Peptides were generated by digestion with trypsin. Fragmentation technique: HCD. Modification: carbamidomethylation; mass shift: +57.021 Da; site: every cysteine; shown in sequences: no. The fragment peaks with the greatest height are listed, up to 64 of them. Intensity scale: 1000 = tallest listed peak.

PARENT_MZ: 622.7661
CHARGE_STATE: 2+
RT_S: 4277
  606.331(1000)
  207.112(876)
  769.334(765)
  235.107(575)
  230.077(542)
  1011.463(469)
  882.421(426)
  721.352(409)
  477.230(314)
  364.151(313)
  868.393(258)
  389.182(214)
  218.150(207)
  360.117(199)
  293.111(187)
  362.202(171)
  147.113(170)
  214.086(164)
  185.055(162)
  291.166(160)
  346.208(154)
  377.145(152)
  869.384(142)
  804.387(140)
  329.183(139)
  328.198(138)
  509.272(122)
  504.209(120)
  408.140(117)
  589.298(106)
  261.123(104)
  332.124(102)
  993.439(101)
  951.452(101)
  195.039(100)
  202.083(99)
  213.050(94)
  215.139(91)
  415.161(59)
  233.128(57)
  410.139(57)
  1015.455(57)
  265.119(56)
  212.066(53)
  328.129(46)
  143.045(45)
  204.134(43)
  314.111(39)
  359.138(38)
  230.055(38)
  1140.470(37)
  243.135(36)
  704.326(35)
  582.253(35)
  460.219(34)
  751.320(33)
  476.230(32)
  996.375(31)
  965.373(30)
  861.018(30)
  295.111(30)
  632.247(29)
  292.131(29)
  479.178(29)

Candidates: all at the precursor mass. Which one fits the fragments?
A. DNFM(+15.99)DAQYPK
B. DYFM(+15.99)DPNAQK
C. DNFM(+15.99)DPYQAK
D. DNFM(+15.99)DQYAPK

Answer: C

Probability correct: 99%
Matched peaks:
y(1): 147.113
y(2): 218.150
y(3): 346.208
y(4): 509.272
y(6): 721.352
y(7): 868.393
y(8): 1015.455
b(2): 230.077
b(3): 377.145
y(3)-H2O: 328.198
y(3)-NH3: 329.183
y(5)-NH3: 589.298
y(6)-NH3: 704.326
y(7)-CH4SO: 804.387
y(8)-CH4SO: 951.452
b(2)-H2O: 212.066
b(2)-NH3: 213.050
b(3)-H2O: 359.138
b(3)-NH3: 360.117
a(2): 202.083
internal-PYQ: 389.182
internal-FM(+15.99)D: 410.139
internal-PYQA: 460.219
internal-DPYQ: 504.209
Looks chimeric with: AYEIYEDASGK/2 at m/z 623.29, with y(2) 204.134, b(2) 235.107, y(3) 291.166, y(4) 362.202, b(3) 364.151, y(5) 477.230, y(7) 769.334, y(8) 882.421, y(9) 1011.463